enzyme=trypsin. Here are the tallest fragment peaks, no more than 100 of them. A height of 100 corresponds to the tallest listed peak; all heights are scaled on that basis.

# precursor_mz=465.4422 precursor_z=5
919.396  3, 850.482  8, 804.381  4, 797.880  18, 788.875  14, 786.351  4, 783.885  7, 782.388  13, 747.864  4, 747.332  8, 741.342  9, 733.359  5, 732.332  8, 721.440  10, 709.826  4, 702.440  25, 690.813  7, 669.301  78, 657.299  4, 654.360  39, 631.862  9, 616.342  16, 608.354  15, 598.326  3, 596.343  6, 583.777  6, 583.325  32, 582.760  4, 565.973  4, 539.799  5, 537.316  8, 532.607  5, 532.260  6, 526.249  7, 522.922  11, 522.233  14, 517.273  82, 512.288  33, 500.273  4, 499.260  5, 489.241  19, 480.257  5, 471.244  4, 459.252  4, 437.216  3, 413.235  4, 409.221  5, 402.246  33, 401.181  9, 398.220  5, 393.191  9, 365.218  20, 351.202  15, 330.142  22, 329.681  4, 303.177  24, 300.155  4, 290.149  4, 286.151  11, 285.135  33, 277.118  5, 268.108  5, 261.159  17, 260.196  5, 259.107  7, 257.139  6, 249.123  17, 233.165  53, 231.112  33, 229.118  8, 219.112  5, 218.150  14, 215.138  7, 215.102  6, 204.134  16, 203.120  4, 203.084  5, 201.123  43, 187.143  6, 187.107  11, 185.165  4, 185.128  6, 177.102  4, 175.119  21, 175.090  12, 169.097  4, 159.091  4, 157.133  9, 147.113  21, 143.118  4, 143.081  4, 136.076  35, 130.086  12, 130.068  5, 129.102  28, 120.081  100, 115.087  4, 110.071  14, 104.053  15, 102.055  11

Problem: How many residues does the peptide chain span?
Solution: The peptide has 19 residues.

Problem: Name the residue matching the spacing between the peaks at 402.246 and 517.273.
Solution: Subtraction gives 115.027, which matches the residue mass of aspartate (D) (115.027).

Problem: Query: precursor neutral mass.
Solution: From (m/z − 1.00728) × 5 we get 2322.175 Da.

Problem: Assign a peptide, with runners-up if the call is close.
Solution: FHKFDEDEKGFITIVDVQR, probability 99%

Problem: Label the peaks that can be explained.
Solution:
120.081 immonium F
517.273 y4
402.246 y3
285.135 b2
303.177 y2
175.119 y1
365.218 y6++
797.880 b13++
616.342 y5
788.875 b13-H2O++
110.071 immonium H
102.055 immonium E
286.151 y2-NH3
690.813 b11++
257.139 a2
532.260 b13+++
499.260 y4-H2O
786.351 b6-H2O
919.396 b7
598.326 y5-H2O

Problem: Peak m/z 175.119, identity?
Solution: What appears at m/z 175.119 is y1, namely the last residue (R), charge 1+.

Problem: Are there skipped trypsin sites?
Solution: 2, C-terminal to K3 and K9.

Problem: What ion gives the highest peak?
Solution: That peak, m/z 120.081, is immonium F: the immonium ion of phenylalanine.